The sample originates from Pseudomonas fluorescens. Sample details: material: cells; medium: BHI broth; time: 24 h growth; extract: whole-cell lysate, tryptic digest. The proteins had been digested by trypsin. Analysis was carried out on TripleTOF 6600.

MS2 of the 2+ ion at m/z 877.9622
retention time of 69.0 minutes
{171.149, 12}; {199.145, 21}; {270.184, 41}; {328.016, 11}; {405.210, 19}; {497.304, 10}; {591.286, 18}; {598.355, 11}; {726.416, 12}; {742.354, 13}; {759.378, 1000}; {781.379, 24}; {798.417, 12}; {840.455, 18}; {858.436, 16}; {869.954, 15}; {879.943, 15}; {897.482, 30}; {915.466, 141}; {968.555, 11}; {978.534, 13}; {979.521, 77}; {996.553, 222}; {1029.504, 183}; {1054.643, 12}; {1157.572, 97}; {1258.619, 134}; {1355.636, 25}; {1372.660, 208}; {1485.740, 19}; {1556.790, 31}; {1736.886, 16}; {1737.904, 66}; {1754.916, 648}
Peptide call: VVALNTQNGVPAWETR
Match confidence: confident, 99%
Intensity explained: 95%
Bonds covered: 11 of 15
Neutral mass: 1753.910 Da
Order not fixed by the main ion series: P11-A12, E14-R16
Fragment ions:
171.149	a2+
199.145	b2+
270.184	b3+
405.210	y3+
497.304	b5+
591.286	y4+
598.355	b6+
726.416	b7+
742.354	y6-NH3+
759.378	y6+
840.455	b8+
858.436	y7+
897.482	b9+
915.466	y8+
968.555	a10+
978.534	b10-H2O+
979.521	b10-NH3+
996.553	b10+
1029.504	y9+
1157.572	y10+
1258.619	y11+
1355.636	y12-NH3+
1372.660	y12+
1485.740	y13+
1556.790	y14+
1754.916	precursor+